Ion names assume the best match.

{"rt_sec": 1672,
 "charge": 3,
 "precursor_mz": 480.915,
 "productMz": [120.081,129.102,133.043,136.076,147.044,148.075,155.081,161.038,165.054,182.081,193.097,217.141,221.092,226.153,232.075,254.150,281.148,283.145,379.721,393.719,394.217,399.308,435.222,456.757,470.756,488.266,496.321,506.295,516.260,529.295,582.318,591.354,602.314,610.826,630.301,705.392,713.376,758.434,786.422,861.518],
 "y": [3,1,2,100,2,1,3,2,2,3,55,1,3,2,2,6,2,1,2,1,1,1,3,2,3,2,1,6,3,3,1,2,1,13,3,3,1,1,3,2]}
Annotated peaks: no assignments
Matches: {"AQAQAQAQAQAQAR": "60%", "another sequence or form": "40%"}
Neutral mass: 1439.723 Da

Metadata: Species in the dataset: Lodderomyces parapsilosis and Planoprotostelium fungivorum. The study examines how the fungivorous amoeba Protostelium aurantium kills the pathogenic yeast Candida parapsilosis. Intracellular vesicles (cytoplasmic granules) of amoebae fed on C. parapsilosis were isolated, acid-extracted and analysed by proteomics to identify fungolytic vesicular proteins. Experimental condition: material: amoeba trophozoite cytoplasmic granules; medium: 2 mM phosphate buffer with Candida parapsilosis as food; extract: 2% acetic acid extract of membrane pellet, 10 kDa concentrated. For digestion, trypsin was used. Tandem mass spectra were obtained on Q Exactive HF.